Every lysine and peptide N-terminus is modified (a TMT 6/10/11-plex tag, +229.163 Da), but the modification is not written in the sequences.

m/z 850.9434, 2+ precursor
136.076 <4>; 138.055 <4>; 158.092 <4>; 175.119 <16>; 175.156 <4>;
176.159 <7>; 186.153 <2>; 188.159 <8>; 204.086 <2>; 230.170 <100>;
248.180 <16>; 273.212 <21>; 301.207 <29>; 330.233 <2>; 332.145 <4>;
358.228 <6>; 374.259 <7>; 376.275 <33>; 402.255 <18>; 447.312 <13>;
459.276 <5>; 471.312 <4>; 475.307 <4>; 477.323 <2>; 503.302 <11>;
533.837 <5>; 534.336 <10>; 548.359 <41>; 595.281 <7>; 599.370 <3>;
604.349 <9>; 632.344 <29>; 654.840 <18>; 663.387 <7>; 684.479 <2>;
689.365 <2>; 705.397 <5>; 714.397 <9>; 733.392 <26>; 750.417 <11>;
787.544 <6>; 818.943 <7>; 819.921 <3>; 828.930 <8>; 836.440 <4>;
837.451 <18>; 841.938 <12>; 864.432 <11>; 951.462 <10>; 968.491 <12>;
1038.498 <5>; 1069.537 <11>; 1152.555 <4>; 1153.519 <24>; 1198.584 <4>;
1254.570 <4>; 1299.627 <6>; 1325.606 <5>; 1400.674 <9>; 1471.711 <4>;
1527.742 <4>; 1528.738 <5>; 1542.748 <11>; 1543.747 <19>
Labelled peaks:
376.28: y1
447.31: y2
548.36: y3
663.39: y4
750.42: y5
837.45: y6
968.49: y7
1069.54: y8
1198.58: y9
1299.63: y10
1400.67: y11
301.21: b1
402.26: b2
503.30: b3
632.34: b4
733.39: b5
864.43: b6
951.46: b7
1038.50: b8
1153.52: b9
1254.57: b10
1325.61: b11
273.21: a1
374.26: a2
475.31: a3
604.35: a4
705.40: a5
836.44: a6
841.94: parent-H2O^2
332.15: internal TTE
230.17: whole tag
Potential peptides:
1. ATTETMSSDTAK (confident, 99%)
Elemental formula: C64[13C]8H123N15[15N]2O27S; Precursor error: +1.1 ppm; Backbone bonds with an ion: 11 of 11; Source protein: CAP, isoform AC (CAP, A0A6M3QH40); Species: Drosophila melanogaster; Observed mass: 1699.872 Da

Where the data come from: Sampled organism(s): Drosophila melanogaster. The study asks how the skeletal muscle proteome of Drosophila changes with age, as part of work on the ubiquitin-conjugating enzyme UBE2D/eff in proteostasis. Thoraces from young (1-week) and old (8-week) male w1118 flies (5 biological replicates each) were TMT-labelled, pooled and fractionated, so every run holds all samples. Sample details: run type: fraction series; strain: w1118; material: thorax (skeletal muscle), male; mixed conditions: age 1 week and 8 weeks; fraction: 6. Digestion enzyme: trypsin. Instrument: Orbitrap Fusion; fragmentation: HCD.